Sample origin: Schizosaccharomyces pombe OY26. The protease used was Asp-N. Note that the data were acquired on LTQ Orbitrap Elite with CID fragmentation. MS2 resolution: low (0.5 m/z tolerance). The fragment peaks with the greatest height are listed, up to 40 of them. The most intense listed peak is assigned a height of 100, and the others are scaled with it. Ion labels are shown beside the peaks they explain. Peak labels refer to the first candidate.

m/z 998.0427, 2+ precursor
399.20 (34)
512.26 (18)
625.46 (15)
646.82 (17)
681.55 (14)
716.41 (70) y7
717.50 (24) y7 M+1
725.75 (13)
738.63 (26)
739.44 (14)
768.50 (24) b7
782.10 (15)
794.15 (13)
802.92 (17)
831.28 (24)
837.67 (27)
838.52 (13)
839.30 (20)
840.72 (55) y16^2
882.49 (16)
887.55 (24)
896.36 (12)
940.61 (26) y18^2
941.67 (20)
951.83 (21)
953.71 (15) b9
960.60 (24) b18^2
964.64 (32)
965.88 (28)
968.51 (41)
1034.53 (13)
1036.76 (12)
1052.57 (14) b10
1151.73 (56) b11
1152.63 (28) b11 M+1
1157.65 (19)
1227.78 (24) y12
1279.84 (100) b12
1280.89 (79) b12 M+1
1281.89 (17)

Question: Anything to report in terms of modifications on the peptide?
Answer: The answer is no.

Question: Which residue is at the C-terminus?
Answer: Glycine [G].

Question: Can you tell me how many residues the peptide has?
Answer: A total of 19 residues.

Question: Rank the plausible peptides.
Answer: DISPKNIGKVVQPTEAIEG (0.99)